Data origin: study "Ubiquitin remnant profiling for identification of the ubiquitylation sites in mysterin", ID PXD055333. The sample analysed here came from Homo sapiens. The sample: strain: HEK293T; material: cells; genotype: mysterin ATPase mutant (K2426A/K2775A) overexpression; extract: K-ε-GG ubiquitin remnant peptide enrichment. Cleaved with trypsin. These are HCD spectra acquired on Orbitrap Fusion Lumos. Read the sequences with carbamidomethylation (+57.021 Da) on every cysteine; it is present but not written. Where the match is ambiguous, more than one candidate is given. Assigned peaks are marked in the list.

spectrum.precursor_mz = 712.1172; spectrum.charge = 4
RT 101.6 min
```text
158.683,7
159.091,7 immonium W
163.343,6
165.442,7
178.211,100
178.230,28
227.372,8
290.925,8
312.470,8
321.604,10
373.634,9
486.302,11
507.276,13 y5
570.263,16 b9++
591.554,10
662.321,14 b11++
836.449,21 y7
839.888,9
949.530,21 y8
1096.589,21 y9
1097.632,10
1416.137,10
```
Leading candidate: WFHEHSAMLLAQLNAFLSK[GG]SSVSK 90%
PTMs: a diglycine remnant of ubiquitin on K19; Elemental formula: C129H197N35O36S; Monoisotopic mass: 2844.4381 Da; Precursor mass error: +0.6 ppm; Matched intensity: 32%; From protein: E3 ubiquitin-protein ligase RNF213 (RNF213, Q63HN8); Residues the ladder does not order: W1-L9, L10-A11, Q12-A15, S18-K19, S20-K24